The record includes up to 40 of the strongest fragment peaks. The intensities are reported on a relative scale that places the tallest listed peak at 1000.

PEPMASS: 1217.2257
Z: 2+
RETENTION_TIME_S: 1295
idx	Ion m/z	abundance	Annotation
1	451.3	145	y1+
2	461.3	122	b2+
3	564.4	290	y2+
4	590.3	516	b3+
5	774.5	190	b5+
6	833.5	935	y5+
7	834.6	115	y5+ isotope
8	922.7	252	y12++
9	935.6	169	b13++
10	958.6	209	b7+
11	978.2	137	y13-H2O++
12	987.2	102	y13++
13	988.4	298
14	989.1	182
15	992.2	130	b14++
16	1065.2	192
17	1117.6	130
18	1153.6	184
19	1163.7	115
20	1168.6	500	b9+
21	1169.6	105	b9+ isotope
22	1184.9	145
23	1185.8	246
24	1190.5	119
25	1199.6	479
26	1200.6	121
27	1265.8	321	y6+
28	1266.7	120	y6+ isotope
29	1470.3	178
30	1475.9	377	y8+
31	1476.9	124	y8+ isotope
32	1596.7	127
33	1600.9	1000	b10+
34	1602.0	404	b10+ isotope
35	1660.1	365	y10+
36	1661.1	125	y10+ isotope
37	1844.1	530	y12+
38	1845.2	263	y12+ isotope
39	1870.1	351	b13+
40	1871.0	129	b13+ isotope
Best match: (tmtpro)-GVEPSPSPIK(tmtpro)PGDIK(tmtpro) (near certain, 99%)
PTMs: a TMTpro tag on the N-terminus, a TMTpro tag on K10 and a TMTpro tag on K15
Formula: C92[13C]21H188N20[15N]6O31
Cleavages seen: 8 of 14
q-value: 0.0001
Protein: Ubiquitin recognition factor in ER-associated degradation protein 1 (UFD1, Q92890)
Neutral mass: 2432.437 Da
Stretches of unproven order: G1-V2, P4-S5, P6-S7, P8-I9, P11-D13

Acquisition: This sample is of Homo sapiens origin. Recorded for this sample: strain: HEK293T; material: cultured cells; extract: AHA-labelled newly synthesized proteins, streptavidin enrichment. The peptides result from digestion with trypsin. Mass spectrometer: Orbitrap Fusion Lumos. Fragmentation method: CID. Fragments were measured at unit resolution, so match them within 0.5 m/z.